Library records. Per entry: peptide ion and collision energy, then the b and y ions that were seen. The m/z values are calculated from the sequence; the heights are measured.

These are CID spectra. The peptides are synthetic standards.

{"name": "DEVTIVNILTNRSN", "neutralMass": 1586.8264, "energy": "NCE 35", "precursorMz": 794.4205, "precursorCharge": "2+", "mz": [245.0768, 344.1452, 376.1939, 445.1929, 490.2368, 558.2770, 572.3276, 591.2845, 622.8515, 657.3454, 672.3857, 684.8777, 704.3686, 728.3937, 736.9070, 771.3883, 817.4526, 884.4724, 931.4955, 997.5565, 1030.5640, 1098.6041, 1143.6481, 1212.6471, 1244.6957, 1343.7642, 1368.7482], "intensity": [50, 60, 70, 60, 160, 120, 20, 440, 30, 220, 60, 999, 300, 410, 30, 90, 80, 260, 430, 300, 390, 130, 80, 50, 100, 90, 120], "assignment": ["b2", "b3", "y3", "b4", "y4", "b5", "y10^2+", "y5", "y11^2+", "b6", "y12^2+", "b12^2+", "y6", "b13^2+", "y13^2+", "b7", "y7", "b8", "y8", "b9", "y9", "b10", "y10", "b11", "y11", "y12", "b12"]}

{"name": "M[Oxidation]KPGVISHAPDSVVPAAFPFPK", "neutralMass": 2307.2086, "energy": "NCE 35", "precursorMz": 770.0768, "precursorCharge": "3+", "mz": [244.1656, 276.1376, 353.6998, 365.2018, 373.1904, 389.2183, 391.2340, 433.7313, 437.7447, 469.2498, 487.2789, 488.2867, 517.7762, 529.2803, 536.8131, 575.2897, 580.3292, 618.8057, 635.3552, 637.8426, 642.3643, 668.3399, 686.3690, 706.3923, 717.8741, 721.8876, 729.3964, 777.4294, 790.4170, 801.9191, 833.9330, 837.4376, 866.4553, 874.4822, 890.4750, 910.9718, 937.4924, 940.0093, 959.4982, 968.5200, 973.5505, 1017.0464, 1033.0325, 1034.5452, 1072.6190, 1081.0939, 1081.5588, 1159.6510, 1335.6726, 1371.7307, 1434.7410, 1442.7678], "intensity": [30, 40, 20, 10, 10, 20, 10, 70, 90, 120, 40, 60, 20, 20, 20, 80, 20, 40, 60, 40, 60, 280, 180, 80, 999, 80, 80, 20, 30, 40, 60, 50, 70, 789, 60, 320, 160, 40, 40, 40, 160, 829, 100, 30, 40, 50, 30, 100, 20, 140, 30, 20], "assignment": ["y2", "b2", "y6^2+", "b7^2+", "b3", "y7^2+", "y3", "b8^2+", "y8^2+", "b9^2+", "y9^2+", "y4", "b10^2+", "b5", "y10^2+", "b11^2+", "y11^2+", "b12^2+", "y5", "y12^2+", "b6", "b13^2+", "y13^2+", "y6", "b14^2+", "y14^2+", "b7", "y7", "y15^2+", "b16^2+", "y16^2+", "b17^2+", "b8", "y8", "y17^2+", "b18^2+", "b9", "y18^2+", "b19^2+", "y19^2+", "y9", "y20^2+", "b20^2+", "b10", "y10", "y21^2+", "b21^2+", "y11", "b13", "y13", "b14", "y14"]}

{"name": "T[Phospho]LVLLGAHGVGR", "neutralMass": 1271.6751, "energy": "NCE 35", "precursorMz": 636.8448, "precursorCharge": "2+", "mz": [232.1404, 295.1053, 327.1775, 331.2088, 383.7196, 388.2303, 394.1738, 440.2616, 489.7958, 507.2578, 521.2783, 525.2892, 546.3378, 549.7890, 596.3263, 620.3419, 653.3478, 748.4005, 766.4318, 879.5159, 885.4594, 942.4808, 978.5844, 1041.5493, 1098.5707], "intensity": [60, 40, 20, 40, 60, 230, 370, 320, 410, 60, 20, 250, 360, 10, 210, 80, 999, 20, 430, 659, 40, 10, 60, 30, 10], "assignment": ["y2", "b2", "y7^2+", "y3", "y8^2+", "y4", "b3", "y9^2+", "y10^2+", "b4", "b10^2+", "y5", "y11^2+", "b11^2+", "y6", "b5", "y7", "b7", "y8", "y9", "b8", "b9", "y10", "b10", "b11"]}

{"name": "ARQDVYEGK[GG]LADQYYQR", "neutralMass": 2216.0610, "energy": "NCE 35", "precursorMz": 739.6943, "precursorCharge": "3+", "mz": [228.1455, 303.1775, 356.2041, 431.7063, 436.6985, 466.2408, 471.2310, 472.2170, 528.7591, 570.2994, 581.2860, 629.3042, 637.8280, 649.8280, 673.3466, 678.3387, 730.8600, 733.3628, 757.3628, 794.8893, 824.3917, 862.4053, 872.3897, 873.9259, 876.4210, 919.4268, 931.4394, 943.4268, 957.9527, 995.4687, 1021.9819, 1056.5109, 1161.5647, 1274.6488, 1345.6859, 1355.6703], "intensity": [20, 100, 70, 20, 20, 310, 260, 80, 30, 549, 190, 470, 250, 80, 320, 210, 150, 260, 490, 100, 90, 759, 719, 100, 150, 220, 10, 999, 120, 20, 70, 440, 70, 20, 10, 20], "assignment": ["b2", "y2", "b3", "b7^2+", "y6^2+", "y3", "b4", "y7^2+", "y8^2+", "b5", "b9^2+", "y4", "b10^2+", "y9^2+", "b11^2+", "y10^2+", "b12^2+", "b6", "y5", "b13^2+", "y12^2+", "b7", "y6", "y13^2+", "b14^2+", "b8", "y14^2+", "y7", "b15^2+", "y15^2+", "b16^2+", "y8", "b9", "b10", "b11", "y10"]}

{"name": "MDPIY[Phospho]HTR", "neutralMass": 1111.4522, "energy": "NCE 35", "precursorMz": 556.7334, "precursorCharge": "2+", "mz": [175.1190, 247.0747, 276.1666, 413.2256, 433.6996, 457.2115, 491.2131, 656.2552, 700.2412, 769.3393, 866.3920, 938.3478], "intensity": [10, 20, 10, 20, 999, 10, 50, 70, 10, 20, 70, 10], "assignment": ["y1", "b2", "y2", "y3", "y6^2+", "b4", "y7^2+", "y4", "b5", "y5", "y6", "b7"]}